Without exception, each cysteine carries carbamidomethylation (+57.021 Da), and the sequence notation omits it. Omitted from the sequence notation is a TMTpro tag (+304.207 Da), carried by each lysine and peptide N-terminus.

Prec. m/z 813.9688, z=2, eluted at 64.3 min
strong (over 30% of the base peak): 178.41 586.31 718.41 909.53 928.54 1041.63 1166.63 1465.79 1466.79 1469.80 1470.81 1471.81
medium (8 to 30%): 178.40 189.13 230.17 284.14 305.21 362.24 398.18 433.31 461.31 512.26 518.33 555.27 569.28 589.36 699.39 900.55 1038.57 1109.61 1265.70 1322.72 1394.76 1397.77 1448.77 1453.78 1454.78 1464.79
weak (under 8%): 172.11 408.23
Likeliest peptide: GVGAEPLLPWNR[Methyl] (prob. 90%)
Modified residues: methylation on R12 | Molecular formula: C69[13C]7H120N18[15N]2O19 | Calculated mass: 1625.9214 Da | Precursor mass error: +1.0 ppm | Taxon: Homo sapiens | Stretches of unproven order: P6-L7, P9-N11
Peaks accounted for: 189.13: y1 | 586.31: y4 | 699.39: y5 | 909.53: y7 | 1038.57: y8 | 1109.61: y9 | 1166.63: y10 | 1265.70: y11 | 362.24: b1 | 461.31: b2 | 518.33: b3 | 589.36: b4 | 718.41: b5 | 928.54: b7 | 1041.63: b8 | 172.11: y1-NH3 | 569.28: y4-NH3 | 433.31: a2 | 900.55: a7 | 284.14: internal-PW | 398.18: internal-PWN | 305.21: intact tag

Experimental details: The origin of the sample is Homo sapiens. Sample details: strain: HCT116; material: cell lysate; extract: soluble fraction after 48-58 °C heat gradient; multiplexed treatments: water control, O-acetyl-ADP-ribose, ADP-ribose, nicotinamide, NAD, AMP (1 mM each). The protease used was trypsin. Mass spectrometer Orbitrap Fusion Lumos, fragmentation HCD.